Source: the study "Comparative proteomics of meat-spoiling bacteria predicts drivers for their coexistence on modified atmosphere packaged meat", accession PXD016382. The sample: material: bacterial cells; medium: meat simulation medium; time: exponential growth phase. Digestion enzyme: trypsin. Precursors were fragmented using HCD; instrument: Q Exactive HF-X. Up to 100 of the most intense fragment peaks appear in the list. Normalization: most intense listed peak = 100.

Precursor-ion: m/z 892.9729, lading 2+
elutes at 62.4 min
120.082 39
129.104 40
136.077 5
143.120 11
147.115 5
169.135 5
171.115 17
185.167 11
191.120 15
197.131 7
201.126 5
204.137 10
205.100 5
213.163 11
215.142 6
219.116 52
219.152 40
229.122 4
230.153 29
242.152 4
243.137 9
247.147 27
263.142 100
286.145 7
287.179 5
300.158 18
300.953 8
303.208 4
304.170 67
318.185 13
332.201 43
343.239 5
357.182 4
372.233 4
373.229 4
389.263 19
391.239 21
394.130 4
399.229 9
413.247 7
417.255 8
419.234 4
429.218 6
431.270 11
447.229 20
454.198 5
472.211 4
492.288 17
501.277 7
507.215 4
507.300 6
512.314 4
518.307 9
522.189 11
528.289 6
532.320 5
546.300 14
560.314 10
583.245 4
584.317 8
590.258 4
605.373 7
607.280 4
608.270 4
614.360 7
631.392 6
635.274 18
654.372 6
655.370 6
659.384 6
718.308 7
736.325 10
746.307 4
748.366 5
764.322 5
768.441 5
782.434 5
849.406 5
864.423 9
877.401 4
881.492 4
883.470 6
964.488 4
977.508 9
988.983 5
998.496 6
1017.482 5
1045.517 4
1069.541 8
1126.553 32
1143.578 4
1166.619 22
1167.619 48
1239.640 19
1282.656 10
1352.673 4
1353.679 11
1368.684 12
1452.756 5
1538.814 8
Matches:
  VFGLELGADDYITKPF, 0.99
Formula: C85H125N17O25
Theoretical neutral mass: 1783.9033 Da
Mass error: +15.7 ppm
Precursor neutral mass: 1783.931 Da
Specificity: one end was not made by the enzyme
Residues whose order the peaks leave open: V1-F2, P15-F16
Ions assigned:
263.142 → y2
391.239 → y3
492.288 → y4
605.373 → y5
768.441 → y6
883.470 → y7
998.496 → y8
1069.541 → y9
1126.553 → y10
1239.640 → y11
1368.684 → y12
247.147 → b2
304.170 → b3
417.255 → b4
546.300 → b5
659.384 → b6
373.229 → y3-H2O
528.289 → b5-H2O
219.152 → a2
389.263 → a4
518.307 → a5
631.392 → a6
242.152 → int. LGA
300.158 → int. GLE
318.185 → int. FGL
343.239 → int. ITK
357.182 → int. LGAD
394.130 → int. DDY
413.247 → int. GLEL
447.229 → int. FGLE
507.215 → int. DDYI
120.082 → imm F
136.077 → imm Y